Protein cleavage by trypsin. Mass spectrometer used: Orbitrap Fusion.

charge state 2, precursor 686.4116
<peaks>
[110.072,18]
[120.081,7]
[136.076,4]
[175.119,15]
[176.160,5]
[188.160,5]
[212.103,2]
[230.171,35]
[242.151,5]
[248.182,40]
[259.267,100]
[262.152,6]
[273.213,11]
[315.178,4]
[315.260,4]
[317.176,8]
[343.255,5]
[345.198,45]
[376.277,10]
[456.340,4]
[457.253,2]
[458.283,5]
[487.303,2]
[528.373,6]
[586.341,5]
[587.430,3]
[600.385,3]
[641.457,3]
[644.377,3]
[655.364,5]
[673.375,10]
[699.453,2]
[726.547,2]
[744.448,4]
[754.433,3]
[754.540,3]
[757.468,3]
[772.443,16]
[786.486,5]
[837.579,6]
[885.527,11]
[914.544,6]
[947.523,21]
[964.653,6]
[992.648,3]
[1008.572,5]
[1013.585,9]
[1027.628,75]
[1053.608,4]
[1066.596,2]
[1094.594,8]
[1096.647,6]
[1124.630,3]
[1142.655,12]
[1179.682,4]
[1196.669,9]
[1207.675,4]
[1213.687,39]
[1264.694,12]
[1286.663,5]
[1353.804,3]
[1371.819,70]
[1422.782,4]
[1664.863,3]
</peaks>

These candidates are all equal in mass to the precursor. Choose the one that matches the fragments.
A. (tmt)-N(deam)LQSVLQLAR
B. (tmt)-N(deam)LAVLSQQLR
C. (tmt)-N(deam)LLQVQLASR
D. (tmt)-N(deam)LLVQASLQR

Answer: A, (tmt)-N(deam)LQSVLQLAR. Matching the b and y ions to the spectrum gives 14 for A, 6 for B, 6 for C and 5 for D.

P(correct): 0.99
Interpreted peaks: 175.119: y1, 487.303: y4, 600.385: y5, 699.453: y6, 786.486: y7, 914.544: y8, 1027.628: y9, 345.198: b1, 458.283: b2, 586.341: b3, 673.375: b4, 772.443: b5, 885.527: b6, 1013.585: b7, 655.364: b4-H2O, 754.433: b5-H2O, 744.448: a5, 1371.819: precursor, 230.171: tag ion